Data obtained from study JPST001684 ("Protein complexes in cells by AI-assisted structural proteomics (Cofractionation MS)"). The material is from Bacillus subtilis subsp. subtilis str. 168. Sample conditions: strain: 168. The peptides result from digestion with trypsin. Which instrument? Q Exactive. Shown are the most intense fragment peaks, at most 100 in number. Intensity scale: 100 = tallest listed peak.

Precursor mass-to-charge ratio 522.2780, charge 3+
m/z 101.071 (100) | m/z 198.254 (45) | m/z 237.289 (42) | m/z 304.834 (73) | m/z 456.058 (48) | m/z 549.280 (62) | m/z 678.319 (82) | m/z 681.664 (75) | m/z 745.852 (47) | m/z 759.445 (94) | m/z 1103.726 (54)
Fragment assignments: 759.445: y6 | 549.280: b4 | 678.319: b5 | 101.071: imm. Q
Candidate: TRYQEQTNQLRK
Conf.: fairly high
Other possibilities: nothing close
Monoisotopic mass: 1563.8118 Da
Backbone bonds with an ion: 3 of 11
Source protein: Exodeoxyribonuclease 7 large subunit (xseA, P54521)
Protein positions: 361-372
Precursor neutral mass: 1563.812 Da